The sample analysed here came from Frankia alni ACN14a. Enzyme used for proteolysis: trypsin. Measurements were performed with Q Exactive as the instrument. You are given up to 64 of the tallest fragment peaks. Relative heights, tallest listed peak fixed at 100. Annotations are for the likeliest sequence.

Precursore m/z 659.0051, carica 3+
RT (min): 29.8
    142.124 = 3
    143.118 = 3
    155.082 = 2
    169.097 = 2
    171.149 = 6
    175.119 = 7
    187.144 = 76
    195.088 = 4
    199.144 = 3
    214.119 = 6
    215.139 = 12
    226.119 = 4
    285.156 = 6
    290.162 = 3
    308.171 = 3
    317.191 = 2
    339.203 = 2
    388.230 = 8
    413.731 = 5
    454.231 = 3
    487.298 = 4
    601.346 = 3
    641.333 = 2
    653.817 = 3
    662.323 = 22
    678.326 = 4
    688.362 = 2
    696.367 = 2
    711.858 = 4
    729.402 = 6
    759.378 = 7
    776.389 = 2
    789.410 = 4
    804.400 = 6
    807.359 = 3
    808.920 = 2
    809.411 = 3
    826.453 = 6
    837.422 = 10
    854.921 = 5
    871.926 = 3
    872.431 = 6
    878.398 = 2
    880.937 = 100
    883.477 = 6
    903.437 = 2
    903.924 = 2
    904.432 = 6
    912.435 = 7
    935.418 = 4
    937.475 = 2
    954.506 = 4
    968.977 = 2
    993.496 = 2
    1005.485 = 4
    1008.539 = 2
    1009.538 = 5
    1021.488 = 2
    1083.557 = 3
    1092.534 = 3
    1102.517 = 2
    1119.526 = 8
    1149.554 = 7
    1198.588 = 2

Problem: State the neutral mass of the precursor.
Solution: Neutral mass = 3 × (m/z − 1.00728) = 1973.993 Da.

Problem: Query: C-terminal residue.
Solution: That is arginine (R).

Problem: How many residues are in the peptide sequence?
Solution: It has 20 residues.

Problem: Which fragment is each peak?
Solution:
* 175.119 = y1 +R
* 317.191 = y3 +AA
* 388.230 = y4 +A
* 487.298 = y5 +V
* 601.346 = y6 +N
* 729.402 = y8 +AG
* 826.453 = y9 +P
* 413.731 = y9(2+)
* 883.477 = y10 +G
* 954.506 = y11 +A
* 1083.557 = y12 +E
* 1198.588 = y13 +D
* 759.378 = y15(2+) +YR
* 808.920 = y16(2+) +V
* 837.422 = y17(2+) +G
* 880.937 = y18(2+) +S
* 937.475 = y19(2+) +I
* 215.139 = b2 +TI
* 1021.488 = b9
* 1092.534 = b10 +A
* 1149.554 = b11 +G
* 641.333 = y7-NH3
* 871.926 = y18-H2O(2+)
* 872.431 = y18-NH3(2+)
* 187.144 = a2
* 993.496 = a9
* 155.082 = internal GP
* 169.097 = internal PA
* 214.119 = internal NV
* 226.119 = internal AGP
* 285.156 = internal NVA

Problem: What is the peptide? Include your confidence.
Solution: TISGVYRDEAGPAGNVAAAR - 0.99